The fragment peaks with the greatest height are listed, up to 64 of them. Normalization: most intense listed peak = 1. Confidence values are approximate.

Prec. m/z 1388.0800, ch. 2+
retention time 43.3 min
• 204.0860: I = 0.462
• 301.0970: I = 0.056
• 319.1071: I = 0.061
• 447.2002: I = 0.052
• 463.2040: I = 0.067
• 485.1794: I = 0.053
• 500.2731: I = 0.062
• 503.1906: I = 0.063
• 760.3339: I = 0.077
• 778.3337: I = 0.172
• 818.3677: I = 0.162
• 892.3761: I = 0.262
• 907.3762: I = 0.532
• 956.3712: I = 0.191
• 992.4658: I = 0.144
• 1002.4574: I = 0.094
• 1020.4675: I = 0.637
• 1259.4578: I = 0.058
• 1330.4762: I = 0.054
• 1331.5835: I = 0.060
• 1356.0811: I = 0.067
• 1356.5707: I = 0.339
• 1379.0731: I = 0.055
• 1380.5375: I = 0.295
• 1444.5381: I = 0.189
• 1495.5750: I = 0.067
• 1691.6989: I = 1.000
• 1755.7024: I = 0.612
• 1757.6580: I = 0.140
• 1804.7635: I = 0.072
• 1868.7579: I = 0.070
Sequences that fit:
- TTC[+57.0215]GTKEEIPVDNAGMDC[+57.0215]SM[+15.9949]VQC[+57.0215]R (prob. 90%)
Molecular formula: C107H179N33O43S5; Mass error: +0.6 ppm; Explained intensity: 62%; Taxon: Dreissena polymorpha; Measured neutral mass: 2774.145 Da; Order taken from the database: T1-E7, P10-D12, G15-D17, C18-V21, Q22-R24
Peak annotations: 1020.4675 (b(9)), 1755.7024 (y(15)), 907.3762 (b(8)), 1380.5375 (y(12)-CH4SO), 892.3761 (y(7)-CH4SO), 956.3712 (y(7)), 1444.5381 (y(12)), 778.3337 (b(7)), 992.4658 (a(9)), 1002.4574 (b(9)-H2O), 760.3339 (b(7)-H2O), 1804.7635 (y(16)-CH4SO), 1868.7579 (y(16)), 463.2040 (y(3)), 1356.0811 (prec-CH4SO^2+), 503.1906 (b(5)-H2O), 319.1071 (TC[+57.0215]G internal), 1259.4578 (y(10)), 301.0970 (TC[+57.0215]G-H2O internal), 1379.0731 (prec-H2O^2+), 1330.4762 (y(11)), 447.2002 (C[+57.0215]GTK internal)

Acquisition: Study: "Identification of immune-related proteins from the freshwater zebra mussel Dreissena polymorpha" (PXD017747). Sample organism: Dreissena polymorpha. The peptides result from digestion with trypsin. Acquisition instrument: Q Exactive HF.